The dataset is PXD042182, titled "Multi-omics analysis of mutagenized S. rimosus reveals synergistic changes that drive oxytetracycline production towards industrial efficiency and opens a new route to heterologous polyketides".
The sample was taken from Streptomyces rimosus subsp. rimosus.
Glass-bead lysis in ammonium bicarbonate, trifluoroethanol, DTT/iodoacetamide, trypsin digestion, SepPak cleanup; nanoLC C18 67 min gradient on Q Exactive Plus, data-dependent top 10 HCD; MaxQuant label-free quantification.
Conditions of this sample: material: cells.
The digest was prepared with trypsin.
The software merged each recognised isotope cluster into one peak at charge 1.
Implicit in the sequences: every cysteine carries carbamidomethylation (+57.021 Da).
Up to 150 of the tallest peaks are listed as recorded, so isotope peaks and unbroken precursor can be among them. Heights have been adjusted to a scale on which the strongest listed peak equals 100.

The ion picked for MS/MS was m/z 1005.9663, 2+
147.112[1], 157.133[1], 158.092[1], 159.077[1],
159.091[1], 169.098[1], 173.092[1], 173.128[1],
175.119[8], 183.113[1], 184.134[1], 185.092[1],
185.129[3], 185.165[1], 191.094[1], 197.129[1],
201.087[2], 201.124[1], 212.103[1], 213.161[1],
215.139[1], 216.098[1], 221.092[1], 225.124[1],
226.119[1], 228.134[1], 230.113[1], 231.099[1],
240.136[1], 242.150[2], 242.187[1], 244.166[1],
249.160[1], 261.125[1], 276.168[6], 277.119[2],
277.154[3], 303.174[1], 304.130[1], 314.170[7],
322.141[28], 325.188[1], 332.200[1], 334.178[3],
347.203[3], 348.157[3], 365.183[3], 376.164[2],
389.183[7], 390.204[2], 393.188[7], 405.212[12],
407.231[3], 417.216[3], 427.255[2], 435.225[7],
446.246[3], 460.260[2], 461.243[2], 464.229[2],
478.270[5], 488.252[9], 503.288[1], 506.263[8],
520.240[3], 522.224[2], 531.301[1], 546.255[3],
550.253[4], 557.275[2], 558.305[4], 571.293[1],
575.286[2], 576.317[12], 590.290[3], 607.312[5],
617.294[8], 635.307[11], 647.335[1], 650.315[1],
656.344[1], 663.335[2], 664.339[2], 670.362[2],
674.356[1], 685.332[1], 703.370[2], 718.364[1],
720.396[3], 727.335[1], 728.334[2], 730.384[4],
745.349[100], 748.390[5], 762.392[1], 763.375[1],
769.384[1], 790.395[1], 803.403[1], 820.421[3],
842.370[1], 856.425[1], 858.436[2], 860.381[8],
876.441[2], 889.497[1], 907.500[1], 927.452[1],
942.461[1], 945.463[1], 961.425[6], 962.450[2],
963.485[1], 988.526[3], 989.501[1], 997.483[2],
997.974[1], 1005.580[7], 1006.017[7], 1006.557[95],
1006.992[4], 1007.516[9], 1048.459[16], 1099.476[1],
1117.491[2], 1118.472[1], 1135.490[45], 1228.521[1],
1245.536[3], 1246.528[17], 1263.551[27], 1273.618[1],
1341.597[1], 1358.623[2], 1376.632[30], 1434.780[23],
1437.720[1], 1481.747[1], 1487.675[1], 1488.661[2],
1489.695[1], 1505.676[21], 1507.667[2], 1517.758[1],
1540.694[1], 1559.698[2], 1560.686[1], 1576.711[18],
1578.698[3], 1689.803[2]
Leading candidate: TGYLAELQSSTDPQDETR (firm)
Mods: none
Elemental formula: C83H131N23O35
Monoisotopic mass: 2009.9178 Da
Mass error: +0.1 ppm
Explained intensity: 61%
Bond coverage: 15 of 17
Protein match: ATP-dependent DNA helicase (uvrD3, A0ABY3YZV3)
Residues: 564-581
Taxon: Streptomyces rimosus
Measured neutral mass: 2009.918 Da
Assignments: y1 (175.119) | y2 (276.168) | y3 (405.212) | y4 (520.240) | y6 (745.349) | y7 (860.381) | y8 (961.425) | y9 (1048.459) | y10 (1135.490) | y11 (1263.551) | y12 (1376.632) | y13 (1505.676) | y14 (1576.711) | y15 (1689.803) | b2 (159.077) | b3 (322.141) | b4 (435.225) | b5 (506.263) | b6 (635.307) | b7 (748.390) | b8 (876.441) | b9 (963.485) | y1-NH3 (158.092) | y6-H2O (727.335) | y7-H2O (842.370) | y10-NH3 (1118.472) | y11-H2O (1245.536) | y11-NH3 (1246.528) | y12-H2O (1358.623) | y13-H2O (1487.675) | y13-NH3 (1488.661) | y14-NH3 (1559.698) | b3-H2O (304.130) | b4-H2O (417.216) | b5-H2O (488.252) | b6-H2O (617.294) | b7-H2O (730.384) | b8-H2O (858.436) | b9-H2O (945.463) | a4 (407.231) | a5 (478.270) | a6 (607.312) | a7 (720.396) | internal-LA-CO (157.133) | internal-AE-CO (173.092) | internal-LA (185.129) | internal-AE (201.087) | internal-QS (216.098) | internal-GY (221.092) | internal-PQ (226.119) | internal-ET (231.099) | internal-LQ (242.150) | internal-YL-CO (249.160) | internal-YL (277.154) | internal-LAE (314.170) | internal-GYL (334.178) | internal-LAEL (427.255)